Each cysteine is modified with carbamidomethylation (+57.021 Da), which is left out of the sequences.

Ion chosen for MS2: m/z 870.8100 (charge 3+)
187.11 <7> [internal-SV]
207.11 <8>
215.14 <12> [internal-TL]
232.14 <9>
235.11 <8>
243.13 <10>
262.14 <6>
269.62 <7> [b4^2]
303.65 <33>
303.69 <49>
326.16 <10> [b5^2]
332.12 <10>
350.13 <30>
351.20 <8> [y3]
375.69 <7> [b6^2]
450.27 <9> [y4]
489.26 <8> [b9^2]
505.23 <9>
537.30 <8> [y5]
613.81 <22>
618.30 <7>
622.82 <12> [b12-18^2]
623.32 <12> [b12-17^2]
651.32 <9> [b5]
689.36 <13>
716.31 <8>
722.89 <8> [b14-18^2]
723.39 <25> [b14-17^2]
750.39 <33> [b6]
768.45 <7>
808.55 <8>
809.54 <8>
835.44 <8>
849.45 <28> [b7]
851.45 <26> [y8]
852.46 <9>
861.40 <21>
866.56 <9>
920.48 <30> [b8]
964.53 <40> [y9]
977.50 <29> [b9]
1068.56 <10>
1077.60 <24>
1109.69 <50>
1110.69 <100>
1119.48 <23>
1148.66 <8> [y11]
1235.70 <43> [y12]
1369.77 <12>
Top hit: RDEHIVVAGPSTLSALLNSLSVGFK (99%)
Bond coverage: 13 of 24
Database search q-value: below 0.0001
Organism: Streptococcus mutans
Order not shown by the fragments: R1-H4, P10-L13, A15-L16, N18-L20, G23-K25

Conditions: The sample was taken from Streptococcus mutans serotype C. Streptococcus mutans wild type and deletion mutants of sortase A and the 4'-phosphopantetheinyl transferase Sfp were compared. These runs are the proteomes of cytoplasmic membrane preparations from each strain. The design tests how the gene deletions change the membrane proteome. Recorded for this sample: material: cytoplasmic membrane; medium: Terleckyj defined medium; genotype: wild type. The peptides result from digestion with trypsin. The peptides were measured on Q Exactive HF.